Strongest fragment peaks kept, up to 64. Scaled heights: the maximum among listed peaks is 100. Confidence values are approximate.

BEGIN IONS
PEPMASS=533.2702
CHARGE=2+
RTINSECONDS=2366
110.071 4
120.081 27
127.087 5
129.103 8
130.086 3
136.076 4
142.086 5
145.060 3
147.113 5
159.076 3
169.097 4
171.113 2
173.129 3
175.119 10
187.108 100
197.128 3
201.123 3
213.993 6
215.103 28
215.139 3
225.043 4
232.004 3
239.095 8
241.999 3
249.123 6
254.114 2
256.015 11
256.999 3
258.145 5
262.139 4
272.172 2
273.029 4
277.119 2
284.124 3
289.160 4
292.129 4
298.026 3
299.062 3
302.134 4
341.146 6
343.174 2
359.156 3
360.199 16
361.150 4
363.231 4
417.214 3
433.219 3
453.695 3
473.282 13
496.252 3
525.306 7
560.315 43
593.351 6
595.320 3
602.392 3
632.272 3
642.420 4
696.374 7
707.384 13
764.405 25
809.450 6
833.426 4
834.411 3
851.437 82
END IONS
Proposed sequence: N[Deamidated]VSGFSIANR [99%]
Matched intensity: 70%
Bond coverage: 8 of 9
Precursor neutral mass: 1064.526 Da
Order not fixed by the main ion series: N1-V2
What each peak is: 120.081 immonium F | 145.060 int. SG | 173.129 int. SI-CO | 175.119 y1 | 187.108 a2 | 201.123 int. SI | 215.103 b2 | 284.124 b3-H2O | 289.160 y2 | 292.129 int. SGF | 302.134 b3 | 341.146 b4-H2O | 343.174 y3-NH3 | 359.156 b4 | 360.199 y3 | 417.214 y8-H2O(2+) | 473.282 y4 | 560.315 y5 | 707.384 y6 | 764.405 y7 | 833.426 y8-H2O | 834.411 y8-NH3 | 851.437 y8

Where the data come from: The sample was obtained from Homo sapiens. The protease here was trypsin. The fragmentation method was HCD.